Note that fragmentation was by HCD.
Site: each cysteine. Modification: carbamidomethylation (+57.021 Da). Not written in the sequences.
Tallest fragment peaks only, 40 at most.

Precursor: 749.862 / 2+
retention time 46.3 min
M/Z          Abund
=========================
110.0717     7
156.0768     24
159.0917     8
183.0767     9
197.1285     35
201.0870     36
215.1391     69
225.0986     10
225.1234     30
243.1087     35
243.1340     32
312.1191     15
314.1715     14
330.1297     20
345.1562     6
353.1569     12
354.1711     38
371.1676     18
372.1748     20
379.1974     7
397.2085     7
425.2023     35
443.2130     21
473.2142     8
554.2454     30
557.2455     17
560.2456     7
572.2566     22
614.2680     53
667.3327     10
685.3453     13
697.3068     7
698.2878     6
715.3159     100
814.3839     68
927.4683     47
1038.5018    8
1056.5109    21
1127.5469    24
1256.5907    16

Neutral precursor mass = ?
Neutral mass = 2 × (m/z − 1.00728) = 1497.709 Da.

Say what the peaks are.
| m/z | ion |
|---|---|
| 156.0768 | y1 |
| 243.1087 | y2 |
| 371.1676 | y3 |
| 557.2455 | y4 |
| 614.2680 | y5 |
| 715.3159 | y6 |
| 814.3839 | y7 |
| 927.4683 | y8 |
| 1056.5109 | y9 |
| 1127.5469 | y10 |
| 243.1340 | b2 |
| 372.1748 | b3 |
| 443.2130 | b4 |
| 572.2566 | b5 |
| 685.3453 | b6 |
| 225.0986 | y2-H2O |
| 353.1569 | y3-H2O |
| 697.3068 | y6-H2O |
| 698.2878 | y6-NH3 |
| 1038.5018 | y9-H2O |
| 225.1234 | b2-H2O |
| 425.2023 | b4-H2O |
| 554.2454 | b5-H2O |
| 667.3327 | b6-H2O |
| 215.1391 | a2 |
| 183.0767 | int. EA-H2O |
| 201.0870 | int. EA |
| 312.1191 | int. EAE-H2O |
| 314.1715 | int. IEA |
| 330.1297 | int. EAE |
| 345.1562 | int. TGW |
| 473.2142 | int. TGWQ |
| 110.0717 | H immonium |
| 159.0917 | W immonium |

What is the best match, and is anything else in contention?
  EIEAELVTGWQSH [0.99]

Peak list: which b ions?
b2, b3, b4, b5 and b6.

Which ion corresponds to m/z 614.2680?
m/z 614.2680 represents y5, namely the last 5 residues (GWQSH), charge 1+.

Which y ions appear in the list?
y1, y2, y3, y4, y5, y6, y7, y8, y9 and y10.